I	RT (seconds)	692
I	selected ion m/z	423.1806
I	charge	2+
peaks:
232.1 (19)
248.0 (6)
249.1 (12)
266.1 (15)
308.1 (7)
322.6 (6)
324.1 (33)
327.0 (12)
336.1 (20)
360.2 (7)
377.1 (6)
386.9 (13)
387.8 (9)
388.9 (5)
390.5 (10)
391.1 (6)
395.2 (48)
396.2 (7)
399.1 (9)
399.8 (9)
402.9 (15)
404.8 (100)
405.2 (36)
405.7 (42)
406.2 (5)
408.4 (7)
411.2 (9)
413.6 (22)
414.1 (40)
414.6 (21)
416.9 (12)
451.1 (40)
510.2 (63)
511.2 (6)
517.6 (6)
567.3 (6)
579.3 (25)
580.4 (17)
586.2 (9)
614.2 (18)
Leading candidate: [Gln->pyro-Glu]-QSHDYGR (95%)
Chemical formula: C35H48N12O13
Calculated monoisotopic mass: 844.3464 Da
Mass error: +0.3 ppm
Explained intensity: 42%
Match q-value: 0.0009
Taxon: Mus musculus
Observed mass: 844.347 Da
Interpreted peaks: 232.1 (y2), 308.1 (a3), 324.1 (y5²⁺), 336.1 (b3), 377.1 (y3-H2O), 395.2 (y3), 396.2 (y3 13C), 414.1 (p-H2O²⁺), 451.1 (b4), 510.2 (y4), 511.2 (y4 13C), 586.2 (a5), 614.2 (b5)

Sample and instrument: The sample was prepared from Mus musculus. The protein sample was treated with trypsin for digestion. Measured on Orbitrap Eclipse (CID). Low-resolution MS/MS; allow 0.5 m/z on fragment masses.